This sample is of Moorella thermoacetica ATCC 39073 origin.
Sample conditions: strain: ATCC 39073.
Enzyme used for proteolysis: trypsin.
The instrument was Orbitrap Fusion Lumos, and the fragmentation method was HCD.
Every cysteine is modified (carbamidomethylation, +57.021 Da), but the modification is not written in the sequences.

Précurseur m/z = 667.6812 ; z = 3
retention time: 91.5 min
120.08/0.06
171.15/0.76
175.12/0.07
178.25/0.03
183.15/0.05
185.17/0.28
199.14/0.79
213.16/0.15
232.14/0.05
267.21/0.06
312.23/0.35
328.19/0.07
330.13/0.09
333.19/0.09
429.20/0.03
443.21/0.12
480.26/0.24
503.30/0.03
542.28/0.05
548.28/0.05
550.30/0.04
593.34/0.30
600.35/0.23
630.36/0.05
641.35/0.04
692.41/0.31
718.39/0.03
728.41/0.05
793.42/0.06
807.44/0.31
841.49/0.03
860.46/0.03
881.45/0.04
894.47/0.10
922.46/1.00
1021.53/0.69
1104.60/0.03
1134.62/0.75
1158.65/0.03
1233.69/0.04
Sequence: EALHVPGGVLM(+15.99)YGIPEFR (75%)
Observed mass: 2000.022 Da
Fragment ions: 175.12 y1; 548.28 y4; 718.39 y6; 881.45 y7; 550.30 b5; 860.46 b9; 120.08 imm(F)